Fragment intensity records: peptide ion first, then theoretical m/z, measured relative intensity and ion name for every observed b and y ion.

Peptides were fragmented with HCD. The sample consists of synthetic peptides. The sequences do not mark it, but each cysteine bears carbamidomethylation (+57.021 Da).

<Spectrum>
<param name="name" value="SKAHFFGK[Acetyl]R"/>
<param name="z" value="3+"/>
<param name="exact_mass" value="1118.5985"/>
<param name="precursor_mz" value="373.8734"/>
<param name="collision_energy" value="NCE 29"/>
<mz>175.119 212.619 216.134 275.161 345.224 348.695 402.246 417.224 424.230 452.743 516.791 549.314 571.299 696.383 833.442 904.479</mz>
<relInt>170 70 30 40 50 10 879 310 320 200 100 999 50 719 40 20</relInt>
<annotation>"y1" "b4^2" "b2" "y4^2" "y2" "y5^2" "y3" "y6^2" "b4" "y7^2" "y8^2" "y4" "b5" "y5" "y6" "y7"</annotation>
</Spectrum>

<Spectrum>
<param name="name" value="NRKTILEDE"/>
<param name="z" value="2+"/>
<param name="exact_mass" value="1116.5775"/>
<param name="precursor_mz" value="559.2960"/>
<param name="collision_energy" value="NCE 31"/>
<mz>148.060 263.087 271.151 307.193 363.735 392.130 399.246 428.256 485.769 500.294 505.214 613.378 719.346 726.462 847.441 855.505 970.532</mz>
<relInt>390 699 90 40 130 140 90 340 999 130 110 539 40 569 40 509 140</relInt>
<annotation>"y1" "y2" "b2" "b5^2" "b6^2" "y3" "b3" "b7^2" "b8^2" "b4" "y4" "b5" "y6" "b6" "y7" "b7" "b8"</annotation>
</Spectrum>

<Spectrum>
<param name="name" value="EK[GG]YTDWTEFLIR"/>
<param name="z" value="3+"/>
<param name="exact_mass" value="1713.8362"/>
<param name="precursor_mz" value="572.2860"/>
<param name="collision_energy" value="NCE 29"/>
<mz>175.119 274.681 288.203 372.188 389.727 401.287 482.766 535.251 548.355 636.299 677.398 751.326 778.446 937.405 964.525 1038.453 1167.495</mz>
<relInt>230 50 250 90 40 290 20 70 969 30 999 190 509 150 40 30 50</relInt>
<annotation>"y1" "y4^2" "y2" "b2" "y6^2" "y3" "y7^2" "b3" "y4" "b4" "y5" "b5" "y6" "b6" "y7" "b7" "b8"</annotation>
</Spectrum>

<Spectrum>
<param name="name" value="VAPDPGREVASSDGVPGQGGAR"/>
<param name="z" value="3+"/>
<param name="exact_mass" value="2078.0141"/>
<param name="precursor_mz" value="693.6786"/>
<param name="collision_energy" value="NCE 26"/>
<mz>171.113 321.670 360.199 371.204 383.193 411.709 488.258 545.279 641.307 642.332 669.818 693.368 719.352 798.422 822.410 848.922 906.435 913.449 921.479 954.962 990.480 992.516 1000.481 1087.513 1338.628 1437.697</mz>
<relInt>60 460 20 10 10 30 10 40 10 999 160 120 70 60 20 300 30 30 10 220 20 20 20 20 40 70</relInt>
<annotation>"b2" "y7^2" "y4" "y8^2" "b4" "b8^2" "y5" "y6" "b13^2" "y7" "b14^2" "b7" "b15^2" "y9" "b8" "y18^2" "y19^2" "y10" "b9" "y20^2" "y21^2" "b10" "y11" "y12" "b14" "b15"</annotation>
</Spectrum>

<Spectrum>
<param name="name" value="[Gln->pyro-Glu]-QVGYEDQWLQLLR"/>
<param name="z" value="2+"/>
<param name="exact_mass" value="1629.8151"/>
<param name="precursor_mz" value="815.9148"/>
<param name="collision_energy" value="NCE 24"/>
<mz>175.119 288.203 401.287 431.193 529.346 560.235 642.430 675.262 803.321 828.509 956.568 989.400 1071.595 1102.484 1200.637 1343.627</mz>
<relInt>929 719 799 589 999 390 809 130 320 759 300 929 769 250 539 350</relInt>
<annotation>"y1" "y2" "y3" "b4" "y4" "b5" "y5" "b6" "b7" "y6" "y7" "b8" "y8" "b9" "y9" "b11"</annotation>
</Spectrum>

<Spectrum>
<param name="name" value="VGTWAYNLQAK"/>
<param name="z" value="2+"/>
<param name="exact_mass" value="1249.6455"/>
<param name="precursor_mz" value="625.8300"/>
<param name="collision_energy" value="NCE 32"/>
<mz>147.113 157.097 218.150 258.145 346.208 444.224 459.293 497.261 573.336 736.399 807.436 905.452 993.515 1094.563 1151.584</mz>
<relInt>110 120 150 130 130 20 130 120 240 679 999 10 360 50 180</relInt>
<annotation>"y1" "b2" "y2" "b3" "y3" "b4" "y4" "y8^2" "y5" "y6" "y7" "b8" "y8" "y9" "y10"</annotation>
</Spectrum>

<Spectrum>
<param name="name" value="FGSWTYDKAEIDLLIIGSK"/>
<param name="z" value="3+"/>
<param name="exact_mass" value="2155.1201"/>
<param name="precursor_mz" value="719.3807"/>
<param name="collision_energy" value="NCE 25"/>
<mz>147.113 205.097 234.145 291.166 292.129 315.713 372.255 404.250 478.208 486.310 493.224 517.334 528.743 579.256 593.264 630.419 649.806 650.398 707.320 707.911 743.503 763.862 789.443 820.404 839.967 857.346 858.529 876.946 933.006 933.488 971.614 976.522 985.441 1005.033 1005.515 1056.479 1100.656 1171.693 1185.521 1413.632</mz>
<relInt>60 360 40 230 230 20 30 290 40 60 20 370 20 100 190 430 90 120 320 100 260 160 480 80 999 50 639 50 549 529 290 440 30 619 619 80 80 90 260 70</relInt>
<annotation>"y1" "b2" "y2" "y3" "b3" "y6^2" "y7^2" "y4" "b4" "y9^2" "b8^2" "y5" "b9^2" "b5" "b10^2" "y6" "b11^2" "y12^2" "b12^2" "y13^2" "y7" "b13^2" "y14^2" "b14^2" "y15^2" "b7" "y8" "b15^2" "y16^2" "b16^2" "y9" "y17^2" "b8" "y18^2" "b18^2" "b9" "y10" "y11" "b10" "b12"</annotation>
</Spectrum>

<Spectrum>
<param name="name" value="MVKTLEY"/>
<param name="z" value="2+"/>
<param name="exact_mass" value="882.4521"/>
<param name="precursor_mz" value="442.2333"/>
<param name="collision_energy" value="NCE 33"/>
<mz>182.081 231.116 311.124 359.211 460.259 573.343 653.350 702.385 752.419</mz>
<relInt>999 90 60 240 80 70 380 110 200</relInt>
<annotation>"y1" "b2" "y2" "b3" "b4" "b5" "y5" "b6" "y6"</annotation>
</Spectrum>

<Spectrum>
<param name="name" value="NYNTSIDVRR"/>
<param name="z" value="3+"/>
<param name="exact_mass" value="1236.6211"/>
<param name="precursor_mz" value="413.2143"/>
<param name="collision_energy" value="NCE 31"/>
<mz>175.119 215.648 273.161 278.114 329.703 331.220 373.219 423.743 430.288 480.765 545.315 562.296 658.399 745.432</mz>
<relInt>240 999 80 80 120 20 270 420 130 699 50 190 30 50</relInt>
<annotation>"y1" "y3^2" "y4^2" "b2" "y5^2" "y2" "y6^2" "y7^2" "y3" "y8^2" "y4" "y9^2" "y5" "y6"</annotation>
</Spectrum>

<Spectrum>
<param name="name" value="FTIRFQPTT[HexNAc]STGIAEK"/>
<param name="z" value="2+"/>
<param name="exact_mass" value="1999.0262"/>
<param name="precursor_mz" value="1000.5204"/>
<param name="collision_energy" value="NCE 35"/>
<mz>147.113 276.155 347.193 496.272 517.298 518.309 618.346 705.378 793.436 890.488 991.536</mz>
<relInt>549 470 869 90 280 220 90 240 999 120 210</relInt>
<annotation>"y1" "y2" "y3" "b8^2" "y5" "b4" "y6" "y7" "b6" "b7" "b8"</annotation>
</Spectrum>

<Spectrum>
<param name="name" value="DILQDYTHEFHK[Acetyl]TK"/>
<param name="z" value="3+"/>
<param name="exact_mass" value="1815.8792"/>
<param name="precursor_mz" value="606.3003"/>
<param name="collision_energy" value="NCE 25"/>
<mz>229.118 342.202 535.275 555.325 616.807 674.320 702.393 738.349 794.891 831.436 968.495</mz>
<relInt>180 30 10 10 50 240 10 400 999 10 10</relInt>
<annotation>"b2" "b3" "y8^2" "y4" "y9^2" "y10^2" "y5" "y11^2" "y12^2" "y6" "y7"</annotation>
</Spectrum>